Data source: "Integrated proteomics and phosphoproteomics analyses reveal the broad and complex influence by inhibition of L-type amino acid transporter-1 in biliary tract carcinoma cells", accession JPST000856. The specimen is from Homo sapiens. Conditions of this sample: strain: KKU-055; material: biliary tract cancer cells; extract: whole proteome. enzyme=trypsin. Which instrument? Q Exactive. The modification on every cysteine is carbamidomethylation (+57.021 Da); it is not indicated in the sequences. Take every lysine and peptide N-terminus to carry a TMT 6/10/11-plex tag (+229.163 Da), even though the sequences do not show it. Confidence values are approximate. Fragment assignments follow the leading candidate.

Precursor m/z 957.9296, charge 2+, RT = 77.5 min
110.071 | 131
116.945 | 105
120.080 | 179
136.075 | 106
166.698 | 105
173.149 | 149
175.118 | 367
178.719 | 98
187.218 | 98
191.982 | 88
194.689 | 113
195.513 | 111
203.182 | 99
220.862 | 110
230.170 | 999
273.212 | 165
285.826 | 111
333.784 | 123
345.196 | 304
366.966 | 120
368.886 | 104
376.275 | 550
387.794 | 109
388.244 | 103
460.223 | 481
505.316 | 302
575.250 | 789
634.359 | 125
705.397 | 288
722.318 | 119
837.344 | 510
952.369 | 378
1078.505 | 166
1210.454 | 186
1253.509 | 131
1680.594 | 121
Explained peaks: cleaved tag (230.170), b3 (575.250), y1 (376.275), b5 (837.344), b2 (460.223), b6 (952.369), b1 (345.196), y2 (505.316), y4 (705.397), b8 (1210.454), imm(F) (120.080), y7 (1078.505), y3 (634.359), b4 (722.318)
Candidate sequences: {"DDDFDDEEAEEK": "confident"}
Modifications: only the fixed ones; Elemental formula: C74[13C]8H121N15[15N]2O35; Monoisotopic mass: 1913.8420 Da; Intensity explained: 66%; Bond coverage: 10 of 11; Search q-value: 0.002; Termini: one end was not made by the enzyme; Residues the ladder does not order: none